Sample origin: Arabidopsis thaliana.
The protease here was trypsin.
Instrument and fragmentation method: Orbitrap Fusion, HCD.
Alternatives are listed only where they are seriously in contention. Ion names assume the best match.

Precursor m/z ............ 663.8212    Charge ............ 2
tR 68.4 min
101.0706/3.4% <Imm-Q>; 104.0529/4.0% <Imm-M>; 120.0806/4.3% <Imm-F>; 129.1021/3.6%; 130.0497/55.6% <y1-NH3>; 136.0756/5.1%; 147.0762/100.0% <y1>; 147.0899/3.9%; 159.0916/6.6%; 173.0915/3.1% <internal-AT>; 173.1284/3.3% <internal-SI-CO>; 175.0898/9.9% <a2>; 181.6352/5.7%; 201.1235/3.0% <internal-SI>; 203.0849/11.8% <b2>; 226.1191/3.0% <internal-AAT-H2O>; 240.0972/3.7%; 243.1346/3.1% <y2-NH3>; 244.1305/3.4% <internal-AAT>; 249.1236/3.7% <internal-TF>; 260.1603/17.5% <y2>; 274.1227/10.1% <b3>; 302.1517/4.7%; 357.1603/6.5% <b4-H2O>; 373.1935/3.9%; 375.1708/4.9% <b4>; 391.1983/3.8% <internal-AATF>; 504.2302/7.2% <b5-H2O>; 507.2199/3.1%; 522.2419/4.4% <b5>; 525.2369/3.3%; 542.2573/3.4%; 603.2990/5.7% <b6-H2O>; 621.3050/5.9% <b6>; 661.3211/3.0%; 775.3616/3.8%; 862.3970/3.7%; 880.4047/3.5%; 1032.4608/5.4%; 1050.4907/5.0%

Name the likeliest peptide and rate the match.
1. MAATFVGNSTSIQ (confidence 99%)

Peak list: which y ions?
y1 and y2.

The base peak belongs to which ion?
You are looking at y1 at m/z 147.0762, which corresponds to the last residue (Q), charge 1+.